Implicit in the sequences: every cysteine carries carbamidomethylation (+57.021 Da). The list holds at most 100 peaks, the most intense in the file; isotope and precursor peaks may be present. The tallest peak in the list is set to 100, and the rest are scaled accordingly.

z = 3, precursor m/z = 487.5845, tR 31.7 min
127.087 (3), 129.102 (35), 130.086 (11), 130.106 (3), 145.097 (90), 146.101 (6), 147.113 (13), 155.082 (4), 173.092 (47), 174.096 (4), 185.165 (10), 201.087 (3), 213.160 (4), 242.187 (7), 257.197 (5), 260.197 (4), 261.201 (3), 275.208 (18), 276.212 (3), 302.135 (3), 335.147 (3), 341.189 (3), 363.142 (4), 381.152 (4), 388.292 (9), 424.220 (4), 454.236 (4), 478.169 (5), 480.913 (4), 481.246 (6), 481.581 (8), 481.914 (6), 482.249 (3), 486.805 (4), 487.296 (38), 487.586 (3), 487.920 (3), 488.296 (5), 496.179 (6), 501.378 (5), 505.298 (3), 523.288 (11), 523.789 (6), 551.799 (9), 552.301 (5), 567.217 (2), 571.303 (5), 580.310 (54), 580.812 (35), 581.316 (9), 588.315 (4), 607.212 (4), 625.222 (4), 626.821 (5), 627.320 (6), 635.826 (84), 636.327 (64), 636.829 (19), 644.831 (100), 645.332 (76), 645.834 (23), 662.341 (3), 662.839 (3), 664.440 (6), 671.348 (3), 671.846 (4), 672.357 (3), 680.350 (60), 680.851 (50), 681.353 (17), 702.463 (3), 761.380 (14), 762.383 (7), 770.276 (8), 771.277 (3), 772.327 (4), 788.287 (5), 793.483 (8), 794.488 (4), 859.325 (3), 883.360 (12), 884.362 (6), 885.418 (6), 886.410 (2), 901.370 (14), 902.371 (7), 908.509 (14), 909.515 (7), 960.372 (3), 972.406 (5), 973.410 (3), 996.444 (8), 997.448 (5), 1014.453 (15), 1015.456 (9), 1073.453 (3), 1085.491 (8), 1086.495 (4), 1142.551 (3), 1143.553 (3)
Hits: {"TAEGGHDEYLLKK": "99%"}
Mods: none; Elemental formula: C64H101N17O22; Calculated mass: 1459.7307 Da; Matched intensity: 76%; Bonds covered: 12 of 12; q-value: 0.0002; From protein: DNA-directed RNA polymerase subunit beta (rpoB, Q3ZX01); Measured neutral mass: 1459.732 Da; Order not fixed by the main ion series: none
Fragment matches: 147.113 (y1), 275.208 (y2), 388.292 (y3), 501.378 (y4), 664.440 (y5), 793.483 (y6), 908.509 (y7), 523.288 (y8(2+)), 551.799 (y9(2+)), 580.310 (y10(2+)), 644.831 (y11(2+)), 680.350 (y12(2+)), 173.092 (b2), 302.135 (b3), 960.372 (b9), 1073.453 (b10), 129.102 (y1-H2O), 130.086 (y1-NH3), 257.197 (y2-H2O), 571.303 (y10-H2O(2+)), 635.826 (y11-H2O(2+)), 671.348 (y12-H2O(2+)), 155.082 (b2-H2O), 145.097 (a2), 481.581 (p-H2O(3+)), 487.586 (p(3+)), 201.087 (int AE), 242.187 (int LK), 381.152 (int EGGH), 130.106 (y1-H2O 13C), 146.101 (a2 13C), 174.096 (b2 13C), 276.212 (y2 13C), 481.914 (p-H2O(3+) 13C), 482.249 (p-H2O(3+) 13C2), 487.920 (p(3+) 13C), 523.789 (y8(2+) 13C), 552.301 (y9(2+) 13C), 580.812 (y10(2+) 13C), 581.316 (y10(2+) 13C2), 636.327 (y11-H2O(2+) 13C), 636.829 (y11-H2O(2+) 13C2), 645.332 (y11(2+) 13C), 645.834 (y11(2+) 13C2), 671.846 (y12-H2O(2+) 13C), 680.851 (y12(2+) 13C), 681.353 (y12(2+) 13C2), 794.488 (y6 13C), 909.515 (y7 13C)

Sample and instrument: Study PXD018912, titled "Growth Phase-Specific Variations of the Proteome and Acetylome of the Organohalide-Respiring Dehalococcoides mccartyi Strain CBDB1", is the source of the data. This one is from Dehalococcoides mccartyi CBDB1. Experimental condition: strain: CBDB1; material: cells; medium: carbonate-buffered synthetic medium with acetate, hydrogen and 1,2,3-trichlorobenzene. The sample was digested using trypsin.